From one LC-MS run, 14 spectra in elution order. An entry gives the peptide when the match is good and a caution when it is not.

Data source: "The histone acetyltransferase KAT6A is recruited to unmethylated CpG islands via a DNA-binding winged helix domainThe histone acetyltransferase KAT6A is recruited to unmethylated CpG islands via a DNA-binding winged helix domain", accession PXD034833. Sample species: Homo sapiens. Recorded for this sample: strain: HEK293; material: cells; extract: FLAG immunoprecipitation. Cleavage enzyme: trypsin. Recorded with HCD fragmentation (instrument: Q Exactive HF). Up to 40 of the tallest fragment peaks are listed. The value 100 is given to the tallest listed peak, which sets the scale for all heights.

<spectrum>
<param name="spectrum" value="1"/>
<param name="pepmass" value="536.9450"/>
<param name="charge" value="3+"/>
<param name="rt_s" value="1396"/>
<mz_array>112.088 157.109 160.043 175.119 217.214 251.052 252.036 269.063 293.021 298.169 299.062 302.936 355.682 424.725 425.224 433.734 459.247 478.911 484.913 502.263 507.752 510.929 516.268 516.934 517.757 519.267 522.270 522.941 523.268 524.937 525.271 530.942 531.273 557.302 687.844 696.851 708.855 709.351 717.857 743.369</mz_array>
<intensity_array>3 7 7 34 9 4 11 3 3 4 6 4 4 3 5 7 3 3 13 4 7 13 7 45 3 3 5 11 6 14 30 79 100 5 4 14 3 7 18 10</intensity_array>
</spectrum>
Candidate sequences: {"LTRGEADRDTYRR": "fairly high"}
Monoisotopic mass: 1607.8128 Da | Protein's organism: Homo sapiens | Precursor neutral mass: 1607.813 Da | Residues the ladder does not order: L1-E5, A6-D7, T10-R12
Fragment assignments: {"175.119": "y1", "298.169": "y4++", "355.682": "y5++", "433.734": "y6++", "557.302": "b5", "743.369": "b7", "507.752": "b9++", "717.857": "b12++", "157.109": "y1-H2O", "424.725": "y6-H2O++", "425.224": "y6-NH3++", "517.757": "y8-H2O++", "708.855": "b12-H2O++", "709.351": "b12-NH3++", "530.942": "p-H2O+++", "531.273": "p-NH3+++", "112.088": "Imm-R-NH3"}

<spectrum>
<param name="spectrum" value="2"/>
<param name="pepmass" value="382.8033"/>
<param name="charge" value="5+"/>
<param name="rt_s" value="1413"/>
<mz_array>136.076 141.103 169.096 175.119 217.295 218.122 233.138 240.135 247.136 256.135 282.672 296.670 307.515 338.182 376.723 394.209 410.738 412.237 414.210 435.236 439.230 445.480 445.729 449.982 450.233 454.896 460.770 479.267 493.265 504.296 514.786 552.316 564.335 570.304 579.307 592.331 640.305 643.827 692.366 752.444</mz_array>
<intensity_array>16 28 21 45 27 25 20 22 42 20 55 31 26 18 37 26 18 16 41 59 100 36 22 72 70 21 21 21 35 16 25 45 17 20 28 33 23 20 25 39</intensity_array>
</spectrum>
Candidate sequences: {"IGAREPEEAHKEKPYR": "high"}
Monoisotopic mass: 1908.9806 Da | Protein's organism: Homo sapiens | Precursor neutral mass: 1908.980 Da | Residues the ladder does not order: I1-P6, E12-K13
Fragment assignments: {"175.119": "y1", "338.182": "y2", "435.236": "y3", "218.122": "y3++", "692.366": "y5", "410.738": "y6++", "479.267": "y7++", "514.786": "y8++", "579.307": "y9++", "643.827": "y10++", "570.304": "y9-H2O++", "414.210": "internal GARE", "136.076": "Imm-Y"}
Likely also present: HRAQVIYTR (3+, m/z 381.88): y3 439.230, b4 493.265, y4 552.316, b5 592.331

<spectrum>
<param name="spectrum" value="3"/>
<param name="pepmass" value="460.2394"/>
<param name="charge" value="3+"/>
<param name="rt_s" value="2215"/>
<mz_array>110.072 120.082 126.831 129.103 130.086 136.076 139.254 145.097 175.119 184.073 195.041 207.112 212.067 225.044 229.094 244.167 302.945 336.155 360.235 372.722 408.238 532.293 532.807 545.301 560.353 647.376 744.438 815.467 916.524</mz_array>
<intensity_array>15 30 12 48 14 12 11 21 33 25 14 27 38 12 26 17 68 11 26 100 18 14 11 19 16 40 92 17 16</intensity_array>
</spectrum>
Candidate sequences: {"NNSFTAPSTVGKR": "high"}
Monoisotopic mass: 1377.7001 Da | Protein's organism: Homo sapiens | Precursor neutral mass: 1377.696 Da | Residues the ladder does not order: T9-V10, G11-K12
Fragment assignments: {"175.119": "y1", "360.235": "y3", "560.353": "y5", "647.376": "y6", "744.438": "y7", "372.722": "y7++", "815.467": "y8", "408.238": "y8++", "916.524": "y9", "532.293": "y10++", "229.094": "b2", "212.067": "b2-NH3", "336.155": "internal SFT", "120.082": "Imm-F"}

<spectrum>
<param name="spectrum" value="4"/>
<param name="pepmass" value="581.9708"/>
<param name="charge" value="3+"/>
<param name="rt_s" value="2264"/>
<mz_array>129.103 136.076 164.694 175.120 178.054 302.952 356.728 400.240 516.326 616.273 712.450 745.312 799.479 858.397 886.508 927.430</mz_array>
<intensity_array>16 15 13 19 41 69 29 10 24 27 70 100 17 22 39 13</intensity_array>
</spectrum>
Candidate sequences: {"RSQEDEISSPVNKVR": "high"}
Monoisotopic mass: 1742.8911 Da | Protein's organism: Homo sapiens | Precursor neutral mass: 1742.891 Da | Residues the ladder does not order: R1-D5, P10-V11, N12-V14
Fragment assignments: {"175.120": "y1", "516.326": "y4", "712.450": "y6", "356.728": "y6++", "799.479": "y7", "400.240": "y7++", "886.508": "y8", "616.273": "b5", "745.312": "b6", "858.397": "b7", "927.430": "b8-H2O"}

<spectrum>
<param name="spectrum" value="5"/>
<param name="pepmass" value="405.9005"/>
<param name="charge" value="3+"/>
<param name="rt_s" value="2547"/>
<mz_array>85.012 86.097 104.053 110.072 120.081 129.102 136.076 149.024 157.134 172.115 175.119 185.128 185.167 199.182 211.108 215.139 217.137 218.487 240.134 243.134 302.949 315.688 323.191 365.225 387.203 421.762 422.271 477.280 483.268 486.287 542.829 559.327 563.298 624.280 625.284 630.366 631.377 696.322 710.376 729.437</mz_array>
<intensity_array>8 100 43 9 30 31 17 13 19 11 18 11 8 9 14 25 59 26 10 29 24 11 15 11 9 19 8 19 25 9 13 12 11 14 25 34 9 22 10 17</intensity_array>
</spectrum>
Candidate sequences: {"MLELVAQKQR": "high"}
Monoisotopic mass: 1214.6805 Da | Protein's organism: Homo sapiens | Precursor neutral mass: 1214.680 Da | Residues the ladder does not order: Q7-Q9
Fragment assignments: {"175.119": "y1", "559.327": "y4", "630.366": "y5", "315.688": "y5++", "729.437": "y6", "365.225": "y6++", "421.762": "y7++", "486.287": "y8++", "542.829": "y9++", "477.280": "y8-H2O++", "217.137": "a2", "215.139": "internal LE-CO", "243.134": "internal LE", "86.097": "Imm-L/I", "104.053": "Imm-M"}

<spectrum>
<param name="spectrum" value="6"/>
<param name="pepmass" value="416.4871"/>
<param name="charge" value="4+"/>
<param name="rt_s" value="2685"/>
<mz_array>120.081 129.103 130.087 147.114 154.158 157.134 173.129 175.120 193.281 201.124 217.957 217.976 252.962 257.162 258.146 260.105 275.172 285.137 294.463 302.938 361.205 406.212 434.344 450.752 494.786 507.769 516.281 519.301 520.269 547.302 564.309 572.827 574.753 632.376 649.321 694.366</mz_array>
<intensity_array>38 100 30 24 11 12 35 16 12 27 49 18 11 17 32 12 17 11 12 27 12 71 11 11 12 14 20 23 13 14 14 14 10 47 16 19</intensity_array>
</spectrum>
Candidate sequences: {"KMDKTAKLDLLMQK": "fairly high"}
Monoisotopic mass: 1661.9208 Da | Protein's organism: Homo sapiens | Precursor neutral mass: 1661.919 Da | Residues the ladder does not order: K1-D9
Fragment assignments: {"147.114": "y1", "275.172": "y2", "406.212": "y3", "519.301": "y4", "632.376": "y5", "516.281": "b9++", "572.827": "b10++", "129.103": "y1-H2O", "130.087": "y1-NH3", "257.162": "y2-H2O", "258.146": "y2-NH3", "507.769": "b9-NH3++", "564.309": "b10-NH3++"}

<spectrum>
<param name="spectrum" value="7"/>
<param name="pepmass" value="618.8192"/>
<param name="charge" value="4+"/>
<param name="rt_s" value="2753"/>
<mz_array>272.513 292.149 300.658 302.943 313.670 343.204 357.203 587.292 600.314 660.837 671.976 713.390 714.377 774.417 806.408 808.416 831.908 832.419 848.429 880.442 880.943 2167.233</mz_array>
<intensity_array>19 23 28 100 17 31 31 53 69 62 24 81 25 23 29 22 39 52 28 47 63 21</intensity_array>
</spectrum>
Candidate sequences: {"KREADLPDNITNEKTEIEQTK": "fairly high"}
Monoisotopic mass: 2471.2504 Da | Protein's organism: Homo sapiens | Precursor neutral mass: 2471.248 Da | Residues the ladder does not order: K1-D5, D8-I10, T11-K14, T15-K21
Fragment assignments: {"848.429": "y7", "660.837": "y11++", "831.908": "y14++", "880.442": "y15++", "587.292": "y15+++", "600.314": "b5", "300.658": "b5++", "713.390": "b6", "357.203": "b6++", "292.149": "b5-NH3++", "880.943": "y15++ isotope"}

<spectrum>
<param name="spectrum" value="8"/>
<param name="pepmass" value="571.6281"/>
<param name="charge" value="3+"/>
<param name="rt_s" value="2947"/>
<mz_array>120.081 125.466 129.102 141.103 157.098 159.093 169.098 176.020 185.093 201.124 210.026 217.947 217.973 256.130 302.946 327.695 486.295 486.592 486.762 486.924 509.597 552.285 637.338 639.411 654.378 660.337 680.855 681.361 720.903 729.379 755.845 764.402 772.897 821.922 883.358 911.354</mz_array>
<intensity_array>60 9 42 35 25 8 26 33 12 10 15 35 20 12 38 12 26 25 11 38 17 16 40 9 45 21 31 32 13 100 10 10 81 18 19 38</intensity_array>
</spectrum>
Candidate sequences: {"APSPSGLM[Oxidation]SPSRLPGSR": "fairly high"}
Monoisotopic mass: 1711.8676 Da | Protein's organism: Homo sapiens | Precursor neutral mass: 1711.862 Da | Residues the ladder does not order: A1-P2, G6-L7, M8-R17
Fragment assignments: {"552.285": "y10++", "637.338": "y12++", "680.855": "y13++", "729.379": "y14++", "486.592": "y14+++", "772.897": "y15++", "169.098": "b2", "256.130": "b3", "141.103": "a2", "486.924": "y14+++ isotope", "681.361": "y13++ isotope"}

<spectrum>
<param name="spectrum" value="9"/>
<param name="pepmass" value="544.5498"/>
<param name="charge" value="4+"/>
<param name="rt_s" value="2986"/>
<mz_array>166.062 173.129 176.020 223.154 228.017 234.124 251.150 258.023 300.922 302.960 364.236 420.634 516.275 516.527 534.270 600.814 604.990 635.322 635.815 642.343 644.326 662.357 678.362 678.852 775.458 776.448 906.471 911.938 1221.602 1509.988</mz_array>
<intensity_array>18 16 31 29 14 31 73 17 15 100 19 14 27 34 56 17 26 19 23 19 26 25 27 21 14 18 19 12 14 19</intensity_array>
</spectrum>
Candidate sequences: {"LHISQLQHENSILKGAQMK": "fairly high"}
Monoisotopic mass: 2174.1630 Da | Protein's organism: Homo sapiens | Precursor neutral mass: 2174.170 Da | Residues the ladder does not order: S4-Q7, H8-N10, G15-K19
Fragment assignments: {"534.270": "y5", "662.357": "y6", "775.458": "y7", "678.362": "y12++", "906.471": "y16++", "642.343": "y17+++", "516.275": "y18++++", "251.150": "b2", "364.236": "b3", "600.814": "b10++", "644.326": "b11++", "635.322": "b11-H2O++", "635.815": "b11-NH3++", "223.154": "a2", "516.527": "y18++++ isotope"}

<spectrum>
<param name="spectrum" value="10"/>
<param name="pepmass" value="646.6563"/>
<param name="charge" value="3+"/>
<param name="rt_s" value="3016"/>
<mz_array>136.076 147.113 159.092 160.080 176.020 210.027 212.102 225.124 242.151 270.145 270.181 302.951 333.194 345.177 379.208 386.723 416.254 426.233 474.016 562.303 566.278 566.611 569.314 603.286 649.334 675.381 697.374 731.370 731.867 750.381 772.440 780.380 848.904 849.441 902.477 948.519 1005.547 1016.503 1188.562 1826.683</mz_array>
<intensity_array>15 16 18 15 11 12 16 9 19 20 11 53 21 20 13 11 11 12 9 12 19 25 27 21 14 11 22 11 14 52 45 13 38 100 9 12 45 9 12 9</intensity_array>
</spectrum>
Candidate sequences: {"IQHGWKDGDEPLTQWK": "high"}
Monoisotopic mass: 1936.9432 Da | Protein's organism: Homo sapiens | Precursor neutral mass: 1936.947 Da | Residues the ladder does not order: I1-Q2, G4-K6, D7-G8, D9-E10, T13-Q14
Fragment assignments: {"147.113": "y1", "333.194": "y2", "562.303": "y4", "675.381": "y5", "772.440": "y6", "386.723": "y6++", "1016.503": "y8", "1188.562": "y10", "780.380": "y13++", "848.904": "y14++", "566.278": "y14+++", "242.151": "b2", "379.208": "b3", "225.124": "b2-NH3", "159.092": "Imm-W", "566.611": "y14+++ isotope"}

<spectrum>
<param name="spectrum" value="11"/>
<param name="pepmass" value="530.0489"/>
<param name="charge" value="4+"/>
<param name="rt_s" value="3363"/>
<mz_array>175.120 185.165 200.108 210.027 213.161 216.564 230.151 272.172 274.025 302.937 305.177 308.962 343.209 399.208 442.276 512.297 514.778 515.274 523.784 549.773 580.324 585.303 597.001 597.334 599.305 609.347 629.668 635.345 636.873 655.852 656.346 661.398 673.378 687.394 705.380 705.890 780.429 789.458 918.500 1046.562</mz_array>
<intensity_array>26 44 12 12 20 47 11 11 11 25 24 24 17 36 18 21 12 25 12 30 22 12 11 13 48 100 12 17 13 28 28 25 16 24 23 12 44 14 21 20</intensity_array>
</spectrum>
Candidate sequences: {"[Gln->pyro-Glu]-QLGGKDGPPHQVLVVPLHSR": "fairly high", "VLDTKWTLLQEQGTKTVR picked at isotope +1": "very low"}
Another sequence also explains some of the peaks.
Monoisotopic mass: 2116.1542 Da | Protein's organism: Homo sapiens | Precursor neutral mass: 2116.166 Da | Residues the ladder does not order: Q1-G3, G4-Q11, H18-S19
Fragment assignments (top candidate): {"175.120": "y1", "399.208": "y3", "200.108": "y3++", "512.297": "y4", "609.347": "y5", "305.177": "y5++", "918.500": "y17++", "549.773": "b11++", "599.305": "b12++", "655.852": "b13++", "705.380": "b14++", "789.458": "y7-H2O", "185.165": "internal VL-CO", "213.161": "internal VL"}

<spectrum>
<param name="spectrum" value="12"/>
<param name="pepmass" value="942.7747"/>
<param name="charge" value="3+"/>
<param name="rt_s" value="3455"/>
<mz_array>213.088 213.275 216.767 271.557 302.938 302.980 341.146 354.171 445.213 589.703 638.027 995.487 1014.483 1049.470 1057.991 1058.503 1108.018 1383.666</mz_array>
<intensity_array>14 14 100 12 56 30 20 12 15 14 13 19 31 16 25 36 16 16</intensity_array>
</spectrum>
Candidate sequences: {"QGSPDQVSPVSEMTSTSLYQDKQEGK": "low"}
Precursor neutral mass: 2825.302 Da
Fragment assignments: {"1383.666": "y12", "1014.483": "y18++", "1057.991": "y19++", "995.487": "b10", "1049.470": "y19-NH3++", "341.146": "internal PDQ", "1058.503": "y19++ isotope"}

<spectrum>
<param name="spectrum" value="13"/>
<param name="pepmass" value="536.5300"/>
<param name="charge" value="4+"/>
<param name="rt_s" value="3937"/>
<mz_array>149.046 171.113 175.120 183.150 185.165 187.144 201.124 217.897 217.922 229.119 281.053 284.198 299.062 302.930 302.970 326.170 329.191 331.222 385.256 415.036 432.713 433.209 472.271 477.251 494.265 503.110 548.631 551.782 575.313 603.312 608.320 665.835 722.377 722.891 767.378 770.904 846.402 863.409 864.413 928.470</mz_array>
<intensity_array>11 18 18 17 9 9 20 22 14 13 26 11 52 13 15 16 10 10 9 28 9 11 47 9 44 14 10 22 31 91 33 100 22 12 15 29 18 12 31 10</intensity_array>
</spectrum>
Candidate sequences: {"RMLAMPIDLDTLSPEERR": "high"}
Monoisotopic mass: 2142.0925 Da | Protein's organism: Homo sapiens | Precursor neutral mass: 2142.091 Da | Residues the ladder does not order: R1-L3, T11-E16
Fragment assignments: {"175.120": "y1", "331.222": "y2", "494.265": "y8++", "551.782": "y9++", "608.320": "y10++", "665.835": "y11++", "722.377": "y12++", "770.904": "y13++", "201.124": "b3++", "472.271": "b4", "603.312": "b5", "928.470": "b8", "575.313": "a5", "229.119": "internal ID", "326.170": "internal PID"}

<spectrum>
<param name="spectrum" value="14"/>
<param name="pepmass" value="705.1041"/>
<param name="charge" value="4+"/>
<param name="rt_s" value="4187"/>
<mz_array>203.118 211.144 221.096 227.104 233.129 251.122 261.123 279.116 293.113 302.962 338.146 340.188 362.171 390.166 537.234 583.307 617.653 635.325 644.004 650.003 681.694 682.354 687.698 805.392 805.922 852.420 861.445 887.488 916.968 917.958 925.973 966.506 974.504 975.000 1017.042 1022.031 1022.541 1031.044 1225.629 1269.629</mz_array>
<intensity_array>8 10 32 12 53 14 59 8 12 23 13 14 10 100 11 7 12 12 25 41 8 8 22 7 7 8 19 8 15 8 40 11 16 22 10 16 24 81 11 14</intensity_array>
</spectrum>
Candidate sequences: {"EAHFVRTNGKEPELLEPIPYEFMA": "fairly high"}
Monoisotopic mass: 2816.3844 Da | Protein's organism: Homo sapiens | Precursor neutral mass: 2816.387 Da | Residues the ladder does not order: E1-H3, F4-E11, P12-L15, P19-E21, M23-A24
Fragment assignments: {"221.096": "y2", "338.146": "b3", "1269.629": "b11", "635.325": "b11++", "861.445": "b15++", "925.973": "b16++", "617.653": "b16+++", "974.504": "b17++", "650.003": "b17+++", "1031.044": "b18++", "687.698": "b18+++", "1225.629": "b21++", "916.968": "b16-H2O++", "1022.031": "b18-H2O++", "211.144": "internal PI", "227.104": "internal EP", "233.129": "internal PY-CO", "251.122": "internal FM-CO", "261.123": "internal PY", "279.116": "internal FM", "293.113": "internal YE", "340.188": "internal PEL", "390.166": "internal PYE", "537.234": "internal PYEF", "975.000": "b17++ isotope", "1022.541": "b18-H2O++ isotope"}